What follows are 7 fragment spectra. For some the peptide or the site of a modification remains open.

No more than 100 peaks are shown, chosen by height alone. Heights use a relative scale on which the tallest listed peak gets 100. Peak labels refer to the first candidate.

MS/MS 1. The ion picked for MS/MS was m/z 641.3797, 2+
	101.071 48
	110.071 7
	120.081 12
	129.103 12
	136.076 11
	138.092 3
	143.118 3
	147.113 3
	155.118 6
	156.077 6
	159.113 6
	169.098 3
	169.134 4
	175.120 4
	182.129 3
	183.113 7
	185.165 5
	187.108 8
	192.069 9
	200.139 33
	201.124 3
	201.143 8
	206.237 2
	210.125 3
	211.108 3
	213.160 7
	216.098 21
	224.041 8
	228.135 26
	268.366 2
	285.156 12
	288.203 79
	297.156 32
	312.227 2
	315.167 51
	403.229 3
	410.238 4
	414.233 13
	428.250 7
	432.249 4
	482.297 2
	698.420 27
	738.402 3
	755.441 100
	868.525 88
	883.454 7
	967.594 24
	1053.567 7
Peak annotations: y2 at 288.203, y3 at 403.229, y6 at 698.420, y7 at 755.441, y8 at 868.525, y9 at 967.594, b2 at 187.108, b3 at 315.167, b4 at 414.233, b2-18 at 169.098, b3-18 at 297.156, a2 at 159.113, VL-28 internal at 185.165, QV-28 internal at 200.139, VL internal at 213.160, SQ internal at 216.098, QV internal at 228.135, SQVL internal at 428.250, immonium Q at 101.071, QV-28 internal 13C at 201.143
Candidates: {"VSQVLGPVVDVR(+14.02)": "45%", "VSQVLGPVVD(+14.02)VR": "30%"}
The doubt is over which residue is modified.

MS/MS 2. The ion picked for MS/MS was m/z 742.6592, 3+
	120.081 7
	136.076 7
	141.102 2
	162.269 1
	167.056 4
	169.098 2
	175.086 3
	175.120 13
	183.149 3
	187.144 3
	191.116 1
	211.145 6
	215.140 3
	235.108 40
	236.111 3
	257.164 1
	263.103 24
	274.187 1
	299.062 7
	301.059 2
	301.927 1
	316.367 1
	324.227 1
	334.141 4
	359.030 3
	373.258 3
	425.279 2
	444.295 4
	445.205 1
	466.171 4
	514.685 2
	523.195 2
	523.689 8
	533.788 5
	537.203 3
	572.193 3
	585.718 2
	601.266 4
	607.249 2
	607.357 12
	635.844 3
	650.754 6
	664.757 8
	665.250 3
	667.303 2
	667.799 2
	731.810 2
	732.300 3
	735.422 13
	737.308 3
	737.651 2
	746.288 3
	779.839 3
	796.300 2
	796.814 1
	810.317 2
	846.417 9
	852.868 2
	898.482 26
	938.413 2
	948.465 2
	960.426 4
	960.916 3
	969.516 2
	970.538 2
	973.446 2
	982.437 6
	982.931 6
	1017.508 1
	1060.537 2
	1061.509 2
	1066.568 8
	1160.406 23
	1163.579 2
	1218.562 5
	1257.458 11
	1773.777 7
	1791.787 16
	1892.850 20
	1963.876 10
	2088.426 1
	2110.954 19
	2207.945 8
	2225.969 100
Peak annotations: y1 at 175.120, y2 at 274.187, y3 at 373.258, y4 at 444.295, y5 at 607.357, y6 at 735.422, y7 at 898.482, y8 at 969.516, y9 at 1066.568, y9^2 at 533.788, y11^2 at 667.303, y12^2 at 731.810, y15 at 1791.787, y16 at 1892.850, y17 at 1963.876, y17^2 at 982.437, y18 at 2110.954, b2 at 263.103, b3 at 334.141, b10 at 1160.406, b11 at 1257.458, y2-17 at 257.164, y10-17 at 1163.579, y13-17^2 at 779.839, y15-18 at 1773.777, y16-17^2 at 938.413, y17-18^2 at 973.446, a2 at 235.108, p at 2225.969, PA-28 internal at 141.102, PA internal at 169.098, immonium F at 120.081, immonium Y at 136.076, a2 13C at 236.111, y17^2 13C at 982.931
Candidates: {"DFATSELEDNPAYQYAVVR and a calcium ion in place of two protons (+37.947 Da), position not fixed by the fragments": "90%"}

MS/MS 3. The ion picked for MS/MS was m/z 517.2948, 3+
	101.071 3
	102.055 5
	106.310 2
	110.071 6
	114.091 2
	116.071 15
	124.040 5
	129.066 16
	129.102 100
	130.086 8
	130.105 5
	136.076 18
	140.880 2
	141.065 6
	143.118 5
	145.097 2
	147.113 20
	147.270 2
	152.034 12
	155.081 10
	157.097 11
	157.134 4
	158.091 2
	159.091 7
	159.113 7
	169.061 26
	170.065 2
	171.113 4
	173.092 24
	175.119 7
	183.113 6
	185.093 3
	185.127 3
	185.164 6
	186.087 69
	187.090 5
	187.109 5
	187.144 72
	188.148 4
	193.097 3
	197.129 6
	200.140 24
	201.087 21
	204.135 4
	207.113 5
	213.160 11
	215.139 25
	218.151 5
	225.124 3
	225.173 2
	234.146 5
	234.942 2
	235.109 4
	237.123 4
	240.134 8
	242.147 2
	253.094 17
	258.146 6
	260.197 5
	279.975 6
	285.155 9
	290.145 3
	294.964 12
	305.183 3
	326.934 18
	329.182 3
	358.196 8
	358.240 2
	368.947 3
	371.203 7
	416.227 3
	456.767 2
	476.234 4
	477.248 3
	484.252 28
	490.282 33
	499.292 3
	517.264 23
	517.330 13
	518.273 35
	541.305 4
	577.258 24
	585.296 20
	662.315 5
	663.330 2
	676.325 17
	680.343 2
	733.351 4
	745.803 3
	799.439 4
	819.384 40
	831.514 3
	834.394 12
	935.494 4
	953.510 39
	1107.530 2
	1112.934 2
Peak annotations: y1 at 147.113, y2 at 234.146, y3 at 371.203, y4 at 484.252, y5 at 585.296, y7 at 799.439, y9 at 953.510, y9^2 at 477.248, y10^2 at 541.305, b2 at 186.087, b3 at 285.155, y1-18 at 129.102, y1-17 at 130.086, y9-18 at 935.494, b2-17 at 169.061, a2 at 158.091, immonium Q at 101.071, immonium H at 110.071, y1-18 13C at 130.105, b2-17 13C at 170.065, b2 13C at 187.090
Candidates: {"GQVLAKPGTITP(+15.99)HSK": "60%", "GQVLAKPGTITPH(+15.99)SK": "10%"}
The doubt is over which residue is modified.

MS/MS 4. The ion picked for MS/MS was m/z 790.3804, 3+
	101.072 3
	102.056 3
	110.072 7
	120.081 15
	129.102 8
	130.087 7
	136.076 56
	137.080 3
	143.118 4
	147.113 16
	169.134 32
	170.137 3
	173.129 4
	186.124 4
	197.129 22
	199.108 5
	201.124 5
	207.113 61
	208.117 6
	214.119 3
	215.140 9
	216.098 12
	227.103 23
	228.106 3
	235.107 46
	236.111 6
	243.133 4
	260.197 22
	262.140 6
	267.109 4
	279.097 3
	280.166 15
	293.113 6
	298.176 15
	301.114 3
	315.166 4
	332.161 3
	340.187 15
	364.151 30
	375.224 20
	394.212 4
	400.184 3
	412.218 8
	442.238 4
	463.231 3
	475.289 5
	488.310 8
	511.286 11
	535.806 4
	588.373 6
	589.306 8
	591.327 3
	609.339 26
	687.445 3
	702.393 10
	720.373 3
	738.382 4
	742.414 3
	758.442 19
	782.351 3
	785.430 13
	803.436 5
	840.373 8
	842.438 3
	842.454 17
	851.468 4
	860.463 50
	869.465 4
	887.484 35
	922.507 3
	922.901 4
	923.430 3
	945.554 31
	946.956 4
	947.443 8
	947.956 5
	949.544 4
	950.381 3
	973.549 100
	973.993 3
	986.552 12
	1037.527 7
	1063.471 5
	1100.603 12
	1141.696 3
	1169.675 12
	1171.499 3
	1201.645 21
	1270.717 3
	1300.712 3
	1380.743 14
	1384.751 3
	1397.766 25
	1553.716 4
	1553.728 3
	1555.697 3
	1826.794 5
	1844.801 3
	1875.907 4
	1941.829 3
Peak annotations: y1 at 147.113, y2 at 262.140, y3 at 375.224, y5 at 609.339, y6 at 738.382, y7 at 851.468, y8 at 922.507, y13 at 1553.728, y16^2 at 946.956, b2 at 235.107, b3 at 364.151, y1-18 at 129.102, y1-17 at 130.087, y5-18 at 591.327, y6-18 at 720.373, a2 at 207.113, PYA internal at 332.161, ELP internal at 340.187, PHID internal at 463.231, immonium E at 102.056, immonium H at 110.072, immonium Y at 136.076, immonium Y 13C at 137.080, a2 13C at 208.117, b2 13C at 236.111
Candidates: {"AYELPELPYAYDALEPHIDK + a sodium ion in place of a proton (+21.982 Da) (site open)": "90%"}

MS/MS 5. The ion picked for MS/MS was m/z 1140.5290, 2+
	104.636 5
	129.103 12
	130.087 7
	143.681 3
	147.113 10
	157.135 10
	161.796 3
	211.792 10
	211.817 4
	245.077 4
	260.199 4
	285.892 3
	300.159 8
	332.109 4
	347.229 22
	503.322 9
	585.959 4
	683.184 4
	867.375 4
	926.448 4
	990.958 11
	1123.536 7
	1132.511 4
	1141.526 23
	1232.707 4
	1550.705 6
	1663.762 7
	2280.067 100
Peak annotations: y1 at 147.113, y2 at 260.199, y3 at 347.229, y5 at 503.322, y13 at 1550.705, y14 at 1663.762, y16^2 at 926.448, y17^2 at 990.958, b3 at 300.159, b8 at 867.375, y1-18 at 129.103, y1-17 at 130.087, a2 at 157.135, p at 2280.067, DES internal at 332.109
Candidates: {"AIDESTIDEFVYENEGVSLK + a sodium ion in place of a proton (+21.982 Da) (site open)": "40%"}

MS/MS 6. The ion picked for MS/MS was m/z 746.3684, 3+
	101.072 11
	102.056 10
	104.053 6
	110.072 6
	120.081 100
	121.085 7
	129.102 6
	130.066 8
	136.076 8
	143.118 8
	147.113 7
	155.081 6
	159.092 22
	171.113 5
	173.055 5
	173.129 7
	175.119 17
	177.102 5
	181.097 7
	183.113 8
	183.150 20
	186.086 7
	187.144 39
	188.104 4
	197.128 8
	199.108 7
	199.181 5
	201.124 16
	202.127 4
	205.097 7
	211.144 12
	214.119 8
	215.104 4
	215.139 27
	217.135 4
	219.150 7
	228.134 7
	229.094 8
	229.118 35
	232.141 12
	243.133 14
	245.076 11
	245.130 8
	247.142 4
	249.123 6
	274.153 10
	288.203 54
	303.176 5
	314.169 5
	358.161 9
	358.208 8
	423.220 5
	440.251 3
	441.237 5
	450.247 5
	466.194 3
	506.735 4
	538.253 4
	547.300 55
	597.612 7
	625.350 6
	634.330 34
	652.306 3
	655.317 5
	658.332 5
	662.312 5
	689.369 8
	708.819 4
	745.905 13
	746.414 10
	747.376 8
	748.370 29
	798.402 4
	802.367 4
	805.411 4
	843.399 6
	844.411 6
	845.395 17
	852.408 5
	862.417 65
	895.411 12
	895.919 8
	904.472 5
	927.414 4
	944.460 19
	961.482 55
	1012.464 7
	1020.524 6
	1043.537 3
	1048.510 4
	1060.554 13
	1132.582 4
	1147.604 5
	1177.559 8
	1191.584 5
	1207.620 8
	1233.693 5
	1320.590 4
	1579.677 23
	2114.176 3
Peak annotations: y1 at 175.119, y2 at 232.141, y3 at 303.176, y4 at 450.247, y5 at 547.300, y5^2 at 274.153, y6 at 634.330, y7 at 748.370, y8 at 862.417, y9 at 961.482, y10 at 1060.554, y11 at 1207.620, b2 at 229.118, b3 at 358.161, y8-18 at 844.411, y8-17 at 845.395, y9-17 at 944.460, y10-17 at 1043.537, b5-18 at 538.253, b9-18 at 1012.464, a2 at 201.124, PT-28 internal at 171.113, PT-18 internal at 181.097, TL-28 internal at 187.144, TL-18 internal at 197.128, PT internal at 199.108, VN internal at 214.119, TL internal at 215.139, PF-28 internal at 217.135, FV-28 internal at 219.150, NN internal at 229.094, LQ(+0.98) internal at 243.133, DE internal at 245.076, PF internal at 245.130, FV internal at 247.142, TF internal at 249.123, EPTL internal at 441.237, immonium E at 102.056, immonium M at 104.053, immonium F at 120.081, immonium F 13C at 121.085, a2 13C at 202.127
Candidates: {"IDEPTLQ(+0.98)MTFVVNNSPFAGR": "98%"}
Precursor error: -0.0 ppm

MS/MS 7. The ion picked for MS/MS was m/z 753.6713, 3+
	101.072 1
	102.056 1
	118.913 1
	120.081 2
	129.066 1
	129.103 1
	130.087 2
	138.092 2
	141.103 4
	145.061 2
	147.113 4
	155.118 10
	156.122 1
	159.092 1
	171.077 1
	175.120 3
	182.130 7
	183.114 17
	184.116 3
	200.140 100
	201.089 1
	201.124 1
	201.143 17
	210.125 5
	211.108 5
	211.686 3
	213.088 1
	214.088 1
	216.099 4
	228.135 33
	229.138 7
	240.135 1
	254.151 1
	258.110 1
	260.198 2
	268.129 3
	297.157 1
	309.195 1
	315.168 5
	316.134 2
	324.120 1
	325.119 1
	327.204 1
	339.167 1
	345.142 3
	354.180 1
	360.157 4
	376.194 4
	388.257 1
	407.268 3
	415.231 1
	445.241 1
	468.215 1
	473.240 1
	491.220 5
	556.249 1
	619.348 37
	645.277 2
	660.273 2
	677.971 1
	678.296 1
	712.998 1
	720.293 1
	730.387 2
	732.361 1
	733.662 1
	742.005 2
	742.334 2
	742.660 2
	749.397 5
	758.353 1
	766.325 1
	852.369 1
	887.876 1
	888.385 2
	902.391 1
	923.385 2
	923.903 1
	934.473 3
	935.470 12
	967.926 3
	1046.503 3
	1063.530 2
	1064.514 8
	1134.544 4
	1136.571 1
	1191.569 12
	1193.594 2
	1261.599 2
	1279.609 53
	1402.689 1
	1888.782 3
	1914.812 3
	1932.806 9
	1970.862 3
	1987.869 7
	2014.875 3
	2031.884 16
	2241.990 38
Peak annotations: none made
Candidates: unassigned

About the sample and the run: Sample from Bacillus subtilis subsp. subtilis str. 168. The protein sample was treated with trypsin for digestion. MS used: Q Exactive.